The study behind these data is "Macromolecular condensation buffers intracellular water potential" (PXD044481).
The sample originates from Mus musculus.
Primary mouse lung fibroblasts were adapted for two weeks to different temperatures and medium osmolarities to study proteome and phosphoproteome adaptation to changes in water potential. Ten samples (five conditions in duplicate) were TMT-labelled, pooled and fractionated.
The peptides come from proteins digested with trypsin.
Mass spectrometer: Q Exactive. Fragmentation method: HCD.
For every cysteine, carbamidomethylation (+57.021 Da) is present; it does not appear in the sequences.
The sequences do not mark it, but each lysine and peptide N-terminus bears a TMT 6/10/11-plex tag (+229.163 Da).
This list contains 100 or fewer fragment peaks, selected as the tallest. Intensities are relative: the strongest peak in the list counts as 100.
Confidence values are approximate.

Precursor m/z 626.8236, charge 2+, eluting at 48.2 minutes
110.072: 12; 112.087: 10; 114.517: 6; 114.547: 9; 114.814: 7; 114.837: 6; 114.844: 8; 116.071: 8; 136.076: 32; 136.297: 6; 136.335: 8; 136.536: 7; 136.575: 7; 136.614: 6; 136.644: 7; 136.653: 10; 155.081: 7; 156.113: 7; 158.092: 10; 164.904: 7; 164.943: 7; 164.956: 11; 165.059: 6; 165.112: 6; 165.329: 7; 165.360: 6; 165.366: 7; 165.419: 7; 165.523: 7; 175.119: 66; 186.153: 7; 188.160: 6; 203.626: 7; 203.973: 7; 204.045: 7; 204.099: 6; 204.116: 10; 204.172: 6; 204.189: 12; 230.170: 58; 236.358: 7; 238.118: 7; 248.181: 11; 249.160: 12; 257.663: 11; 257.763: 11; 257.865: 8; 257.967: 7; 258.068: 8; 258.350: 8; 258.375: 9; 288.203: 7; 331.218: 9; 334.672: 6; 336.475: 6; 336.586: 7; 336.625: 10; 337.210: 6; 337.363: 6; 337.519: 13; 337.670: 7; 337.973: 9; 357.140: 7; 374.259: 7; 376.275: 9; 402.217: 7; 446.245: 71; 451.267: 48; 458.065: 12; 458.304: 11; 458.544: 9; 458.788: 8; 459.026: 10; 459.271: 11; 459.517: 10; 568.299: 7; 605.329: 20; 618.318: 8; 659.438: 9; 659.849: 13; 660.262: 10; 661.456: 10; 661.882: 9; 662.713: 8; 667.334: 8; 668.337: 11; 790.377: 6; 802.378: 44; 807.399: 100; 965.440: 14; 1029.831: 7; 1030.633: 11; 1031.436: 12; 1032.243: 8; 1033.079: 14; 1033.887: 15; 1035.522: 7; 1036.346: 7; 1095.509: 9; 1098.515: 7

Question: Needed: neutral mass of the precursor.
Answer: First m/z − 1.00728, then × 2: 1251.633 Da.

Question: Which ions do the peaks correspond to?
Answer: y1 = 175.119, y2 = 288.203, y3 = 451.267, y7 = 807.399, b1 = 331.218, b2 = 446.245, b6 = 802.378, b7 = 965.440, y1-17 = 158.092, y7-17 = 790.377, int DPSG = 357.140, imm. R-17 = 112.087, imm. Y = 136.076, whole tag = 230.170

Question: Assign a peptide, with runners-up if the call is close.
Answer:
1) TDPSGDYIR (confidence 0.90)

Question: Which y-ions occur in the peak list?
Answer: y1, y2, y3 and y7.